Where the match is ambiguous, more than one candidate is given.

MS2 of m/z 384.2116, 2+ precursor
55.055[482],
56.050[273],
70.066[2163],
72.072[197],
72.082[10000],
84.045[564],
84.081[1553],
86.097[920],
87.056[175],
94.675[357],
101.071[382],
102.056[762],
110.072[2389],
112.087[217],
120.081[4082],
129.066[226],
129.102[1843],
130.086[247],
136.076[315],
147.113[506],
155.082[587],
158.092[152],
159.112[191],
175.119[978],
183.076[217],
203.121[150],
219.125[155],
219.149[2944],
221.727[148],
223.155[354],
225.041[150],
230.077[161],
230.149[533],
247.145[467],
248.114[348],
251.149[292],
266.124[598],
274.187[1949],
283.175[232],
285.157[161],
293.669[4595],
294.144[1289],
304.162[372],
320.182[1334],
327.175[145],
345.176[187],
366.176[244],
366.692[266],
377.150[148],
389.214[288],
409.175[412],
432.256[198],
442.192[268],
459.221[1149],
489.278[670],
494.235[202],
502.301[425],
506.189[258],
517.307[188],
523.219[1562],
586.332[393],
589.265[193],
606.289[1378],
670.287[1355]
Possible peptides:
  GAHIDVR	95%
Formula: C32H54N12O10
Calculated mass: 766.4086 Da
Precursor error: +0.1 ppm
Matched intensity: 37%
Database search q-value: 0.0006
Measured neutral mass: 766.409 Da
Residues whose order the peaks leave open: G1-A2
Peak labels:
V immonium: 72.082
L/I immonium: 86.097
a2: 101.071
H immonium: 110.072
R-NH3 immonium: 112.087
b2: 129.066
y1-NH3: 158.092
y1: 175.119
b3-H2O: 248.114
b3: 266.124
y2: 274.187
y5^2: 320.182
int HID: 366.176
y3: 389.214
b5: 494.235
y4: 502.301

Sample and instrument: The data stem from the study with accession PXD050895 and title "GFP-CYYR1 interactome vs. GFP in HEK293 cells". organism=Homo sapiens. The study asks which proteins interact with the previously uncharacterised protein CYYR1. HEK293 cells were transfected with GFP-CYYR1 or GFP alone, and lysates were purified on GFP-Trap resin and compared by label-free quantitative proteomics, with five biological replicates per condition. Sample details: strain: HEK293; material: cell lysate; extract: GFP-Trap affinity pull-down. Digestion protease: trypsin. MS/MS on Q Exactive HF-X, fragmentation by HCD.